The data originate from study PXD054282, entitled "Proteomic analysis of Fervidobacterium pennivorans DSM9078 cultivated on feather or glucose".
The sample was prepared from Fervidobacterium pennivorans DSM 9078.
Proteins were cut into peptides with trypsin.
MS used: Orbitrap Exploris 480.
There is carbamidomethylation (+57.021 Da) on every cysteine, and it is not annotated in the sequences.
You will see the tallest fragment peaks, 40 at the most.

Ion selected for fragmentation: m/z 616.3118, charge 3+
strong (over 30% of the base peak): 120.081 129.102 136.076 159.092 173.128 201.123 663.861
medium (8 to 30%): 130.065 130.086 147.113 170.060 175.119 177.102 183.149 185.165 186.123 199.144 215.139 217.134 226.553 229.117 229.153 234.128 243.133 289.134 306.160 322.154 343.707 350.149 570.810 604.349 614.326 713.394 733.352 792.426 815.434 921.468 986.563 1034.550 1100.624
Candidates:
1) WFEVLGAGM[+15.9949]VHPNVFK [low]
Observed mass: 1845.914 Da
Explained peaks: 147.113: y1, 604.349: y5, 129.102: y1-18, 130.086: y1-17, 306.160: a2, 120.081: imm(F), 159.092: imm(W)